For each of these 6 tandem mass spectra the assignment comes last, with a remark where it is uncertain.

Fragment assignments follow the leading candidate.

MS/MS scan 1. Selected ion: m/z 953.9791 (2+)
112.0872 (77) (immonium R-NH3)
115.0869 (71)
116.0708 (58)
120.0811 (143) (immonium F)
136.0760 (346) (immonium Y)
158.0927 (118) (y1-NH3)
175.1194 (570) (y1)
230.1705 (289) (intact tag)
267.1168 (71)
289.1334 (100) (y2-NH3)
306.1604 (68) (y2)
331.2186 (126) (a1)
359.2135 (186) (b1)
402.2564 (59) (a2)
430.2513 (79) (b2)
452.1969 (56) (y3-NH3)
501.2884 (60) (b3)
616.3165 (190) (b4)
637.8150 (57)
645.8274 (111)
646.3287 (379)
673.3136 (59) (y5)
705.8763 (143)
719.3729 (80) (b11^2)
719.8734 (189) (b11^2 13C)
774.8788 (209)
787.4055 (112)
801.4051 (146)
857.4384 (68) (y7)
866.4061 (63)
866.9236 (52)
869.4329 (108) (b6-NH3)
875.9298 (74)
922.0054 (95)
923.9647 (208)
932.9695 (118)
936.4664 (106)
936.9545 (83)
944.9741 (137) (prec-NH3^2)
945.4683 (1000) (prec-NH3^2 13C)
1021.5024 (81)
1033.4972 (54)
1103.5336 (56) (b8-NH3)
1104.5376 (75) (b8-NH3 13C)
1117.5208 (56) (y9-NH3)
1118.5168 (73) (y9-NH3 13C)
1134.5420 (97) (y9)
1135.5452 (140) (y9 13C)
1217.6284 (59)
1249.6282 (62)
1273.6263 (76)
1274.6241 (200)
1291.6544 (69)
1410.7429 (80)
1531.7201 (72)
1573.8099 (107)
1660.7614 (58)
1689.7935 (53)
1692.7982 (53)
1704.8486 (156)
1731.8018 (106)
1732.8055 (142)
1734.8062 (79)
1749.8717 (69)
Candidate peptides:
1) [+229.1629]-EAADRNYALGFYMR picked at isotope +1	confident

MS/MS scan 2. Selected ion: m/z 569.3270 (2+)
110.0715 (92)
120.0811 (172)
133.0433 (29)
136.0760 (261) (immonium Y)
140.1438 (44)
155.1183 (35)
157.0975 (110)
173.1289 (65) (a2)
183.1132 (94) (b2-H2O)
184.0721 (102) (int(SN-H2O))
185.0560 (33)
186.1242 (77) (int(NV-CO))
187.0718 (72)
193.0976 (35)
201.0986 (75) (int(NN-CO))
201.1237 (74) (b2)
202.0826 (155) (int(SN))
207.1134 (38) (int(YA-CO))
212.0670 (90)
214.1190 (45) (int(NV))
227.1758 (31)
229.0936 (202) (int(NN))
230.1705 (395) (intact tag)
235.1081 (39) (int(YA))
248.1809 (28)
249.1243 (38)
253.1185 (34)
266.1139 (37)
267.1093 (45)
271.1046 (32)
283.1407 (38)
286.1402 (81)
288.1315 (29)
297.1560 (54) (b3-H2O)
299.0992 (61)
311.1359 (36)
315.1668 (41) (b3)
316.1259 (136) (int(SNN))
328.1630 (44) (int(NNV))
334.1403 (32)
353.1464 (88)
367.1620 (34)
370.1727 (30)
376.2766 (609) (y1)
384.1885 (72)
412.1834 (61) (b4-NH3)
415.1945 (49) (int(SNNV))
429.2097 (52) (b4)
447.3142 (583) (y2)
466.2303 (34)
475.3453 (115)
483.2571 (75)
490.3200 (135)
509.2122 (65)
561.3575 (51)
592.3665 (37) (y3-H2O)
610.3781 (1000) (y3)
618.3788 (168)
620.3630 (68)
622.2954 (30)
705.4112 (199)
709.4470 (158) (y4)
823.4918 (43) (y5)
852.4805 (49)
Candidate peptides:
1) LSNNVYAK[+229.1629]	confident

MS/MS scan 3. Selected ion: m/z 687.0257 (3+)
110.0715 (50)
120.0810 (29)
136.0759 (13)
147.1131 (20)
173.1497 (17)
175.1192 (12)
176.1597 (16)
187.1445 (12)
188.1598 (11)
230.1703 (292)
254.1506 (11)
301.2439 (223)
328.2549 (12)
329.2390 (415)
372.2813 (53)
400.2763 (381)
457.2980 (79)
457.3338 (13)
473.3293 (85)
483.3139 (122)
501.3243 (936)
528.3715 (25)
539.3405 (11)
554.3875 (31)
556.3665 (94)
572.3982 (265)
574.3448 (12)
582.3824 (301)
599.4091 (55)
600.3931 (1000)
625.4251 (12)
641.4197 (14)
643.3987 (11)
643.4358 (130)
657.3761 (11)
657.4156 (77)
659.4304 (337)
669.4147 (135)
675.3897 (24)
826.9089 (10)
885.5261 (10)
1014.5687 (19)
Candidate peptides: unassigned

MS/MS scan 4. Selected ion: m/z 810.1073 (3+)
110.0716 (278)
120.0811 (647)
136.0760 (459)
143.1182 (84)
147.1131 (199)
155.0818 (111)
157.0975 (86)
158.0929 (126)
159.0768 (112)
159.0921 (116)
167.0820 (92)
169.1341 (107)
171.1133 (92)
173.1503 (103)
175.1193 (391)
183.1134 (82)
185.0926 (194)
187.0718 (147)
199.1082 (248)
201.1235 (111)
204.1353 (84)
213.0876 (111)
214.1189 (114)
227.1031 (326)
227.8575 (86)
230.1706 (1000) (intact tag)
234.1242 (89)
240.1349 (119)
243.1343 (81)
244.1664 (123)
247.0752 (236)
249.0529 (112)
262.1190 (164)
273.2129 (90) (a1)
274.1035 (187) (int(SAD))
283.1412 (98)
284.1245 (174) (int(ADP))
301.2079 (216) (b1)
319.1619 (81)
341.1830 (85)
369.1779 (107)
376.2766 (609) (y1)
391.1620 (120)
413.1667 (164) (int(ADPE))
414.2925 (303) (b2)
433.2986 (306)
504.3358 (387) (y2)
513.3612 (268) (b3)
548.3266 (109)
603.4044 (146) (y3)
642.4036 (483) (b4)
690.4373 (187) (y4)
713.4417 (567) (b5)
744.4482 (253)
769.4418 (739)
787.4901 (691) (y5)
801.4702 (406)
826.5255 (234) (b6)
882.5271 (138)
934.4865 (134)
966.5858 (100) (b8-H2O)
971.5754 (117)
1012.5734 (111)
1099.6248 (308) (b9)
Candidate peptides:
1) [+229.1629]-AIVEALSADPEGEEPSVQK[+229.1629] picked at isotope +1	confident

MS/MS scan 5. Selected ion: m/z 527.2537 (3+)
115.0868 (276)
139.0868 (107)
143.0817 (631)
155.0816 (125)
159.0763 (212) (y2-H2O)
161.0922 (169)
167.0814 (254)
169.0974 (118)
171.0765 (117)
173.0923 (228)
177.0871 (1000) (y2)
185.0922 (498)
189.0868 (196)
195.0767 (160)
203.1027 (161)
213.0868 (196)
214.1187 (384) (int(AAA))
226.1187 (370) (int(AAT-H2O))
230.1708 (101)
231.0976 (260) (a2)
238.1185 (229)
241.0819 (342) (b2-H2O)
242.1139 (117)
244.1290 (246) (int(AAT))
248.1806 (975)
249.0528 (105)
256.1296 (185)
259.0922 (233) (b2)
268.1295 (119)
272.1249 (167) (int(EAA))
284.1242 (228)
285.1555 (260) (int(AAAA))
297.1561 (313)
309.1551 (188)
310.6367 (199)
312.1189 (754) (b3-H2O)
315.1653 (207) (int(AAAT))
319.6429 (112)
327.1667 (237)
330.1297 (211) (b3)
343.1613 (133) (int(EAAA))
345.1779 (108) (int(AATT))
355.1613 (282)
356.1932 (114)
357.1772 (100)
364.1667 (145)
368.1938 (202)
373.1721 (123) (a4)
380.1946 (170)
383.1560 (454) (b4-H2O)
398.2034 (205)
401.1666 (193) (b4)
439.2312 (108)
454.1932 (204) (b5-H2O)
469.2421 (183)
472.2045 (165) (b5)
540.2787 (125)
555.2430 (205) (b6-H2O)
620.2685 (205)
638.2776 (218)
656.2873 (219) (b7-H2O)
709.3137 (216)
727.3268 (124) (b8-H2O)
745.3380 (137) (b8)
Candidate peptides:
1) EEAAATTAAAAAATTTSA	probable

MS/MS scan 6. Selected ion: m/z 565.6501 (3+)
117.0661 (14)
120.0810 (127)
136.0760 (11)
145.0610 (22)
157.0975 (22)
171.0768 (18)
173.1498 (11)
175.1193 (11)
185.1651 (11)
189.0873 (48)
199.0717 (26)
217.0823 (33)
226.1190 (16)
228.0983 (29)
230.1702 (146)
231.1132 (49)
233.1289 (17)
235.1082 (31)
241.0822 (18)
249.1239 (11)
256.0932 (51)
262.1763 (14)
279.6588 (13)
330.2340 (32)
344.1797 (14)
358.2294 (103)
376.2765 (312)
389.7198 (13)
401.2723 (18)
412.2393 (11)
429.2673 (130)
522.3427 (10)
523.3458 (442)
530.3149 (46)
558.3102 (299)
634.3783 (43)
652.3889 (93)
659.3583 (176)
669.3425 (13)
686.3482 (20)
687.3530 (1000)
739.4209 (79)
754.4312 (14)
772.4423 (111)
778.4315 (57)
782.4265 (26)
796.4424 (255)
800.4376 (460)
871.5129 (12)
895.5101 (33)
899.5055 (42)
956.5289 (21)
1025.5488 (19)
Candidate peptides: none found

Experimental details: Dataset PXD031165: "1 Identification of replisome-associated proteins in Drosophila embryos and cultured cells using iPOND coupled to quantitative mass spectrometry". The sample was sourced from Drosophila melanogaster. iPOND (isolation of proteins on nascent DNA) coupled to TMT quantitative proteomics was used to identify replication fork-associated proteins in post-MZT Drosophila embryos and cultured S2 cells. EdU pulse-labelled samples were compared with thymidine chase controls across biological replicates multiplexed in one TMT experiment per system. Sample details: extract: iPOND streptavidin pull-down of EdU-labelled nascent chromatin; multiplexed conditions: EdU pulse and thymidine chase replicates. Protein digestion was performed with trypsin. Fragmentation = HCD.